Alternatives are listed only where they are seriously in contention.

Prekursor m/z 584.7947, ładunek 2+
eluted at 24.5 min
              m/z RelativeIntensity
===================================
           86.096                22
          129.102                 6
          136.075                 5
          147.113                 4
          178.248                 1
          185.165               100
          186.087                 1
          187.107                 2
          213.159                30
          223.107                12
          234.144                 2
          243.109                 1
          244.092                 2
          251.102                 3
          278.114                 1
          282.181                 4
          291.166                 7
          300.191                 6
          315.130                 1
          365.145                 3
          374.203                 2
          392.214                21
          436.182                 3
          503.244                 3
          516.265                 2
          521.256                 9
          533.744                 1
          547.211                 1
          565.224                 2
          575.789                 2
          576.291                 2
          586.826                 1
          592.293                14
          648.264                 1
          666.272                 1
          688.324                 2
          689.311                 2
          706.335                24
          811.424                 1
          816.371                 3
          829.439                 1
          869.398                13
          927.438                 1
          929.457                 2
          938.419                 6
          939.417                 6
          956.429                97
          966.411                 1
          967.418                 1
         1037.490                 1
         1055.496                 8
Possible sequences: {"LVSYNAETGSK": 0.99}
Calculated monoisotopic mass: 1167.5772 Da
Precursor mass error: -2.0 ppm
Matched intensity: 94%
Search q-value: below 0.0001
Measured neutral mass: 1167.575 Da
Order not shown by the fragments: none
Peaks accounted for:
86.096 → immonium L/I
129.102 → y1-H2O+
136.075 → immonium Y
147.113 → y1+
185.165 → a2+
186.087 → internal NA
187.107 → internal VS
213.159 → b2+
223.107 → internal SY-CO
234.144 → y2+
251.102 → internal SY
278.114 → internal YN
282.181 → b3-H2O+
291.166 → y3+
300.191 → b3+
315.130 → internal NAE
365.145 → internal SYN
374.203 → y4-H2O+
392.214 → y4+
436.182 → internal SYNA
503.244 → y5-H2O+
521.256 → y5+
575.789 → precursor-H2O++
576.291 → precursor-H2O++ iso1
592.293 → y6+
688.324 → y7-H2O+
689.311 → y7-NH3+
706.335 → y7+
869.398 → y8+
938.419 → y9-H2O+
939.417 → y9-H2O+ iso1
956.429 → y9+
1037.490 → y10-H2O+
1055.496 → y10+

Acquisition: Taxonomy: Prevotella intermedia ATCC 25611 = DSM 20706. Sample details: strain: ATCC 25611. Digest: trypsin. Measured on Orbitrap Fusion Lumos.